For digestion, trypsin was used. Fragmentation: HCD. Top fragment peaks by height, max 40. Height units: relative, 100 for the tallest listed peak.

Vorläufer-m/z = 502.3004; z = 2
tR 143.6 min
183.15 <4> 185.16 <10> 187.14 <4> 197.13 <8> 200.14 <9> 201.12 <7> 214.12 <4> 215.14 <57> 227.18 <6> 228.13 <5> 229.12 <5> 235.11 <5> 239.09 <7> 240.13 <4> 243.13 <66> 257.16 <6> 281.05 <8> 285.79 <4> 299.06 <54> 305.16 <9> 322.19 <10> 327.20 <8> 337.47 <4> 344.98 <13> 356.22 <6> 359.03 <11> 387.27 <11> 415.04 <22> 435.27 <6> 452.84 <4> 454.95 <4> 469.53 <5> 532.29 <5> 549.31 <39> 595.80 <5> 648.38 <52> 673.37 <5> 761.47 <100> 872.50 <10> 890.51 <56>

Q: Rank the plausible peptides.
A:
#1 IEIVNIFR (prob. 99%)

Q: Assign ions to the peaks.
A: 322.19 = y2, 435.27 = y3, 549.31 = y4, 648.38 = y5, 761.47 = y6, 890.51 = y7, 243.13 = b2, 356.22 = b3, 305.16 = y2-NH3, 532.29 = y4-NH3, 872.50 = y7-H2O, 215.14 = a2, 200.14 = internal-NI-CO, 214.12 = internal-VN, 228.13 = internal-NI, 327.20 = internal-IVN

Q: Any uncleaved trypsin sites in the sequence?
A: No, none.

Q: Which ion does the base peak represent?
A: The ion observed at m/z 761.47 is y6. It represents the last 6 residues (IVNIFR), charge 1+.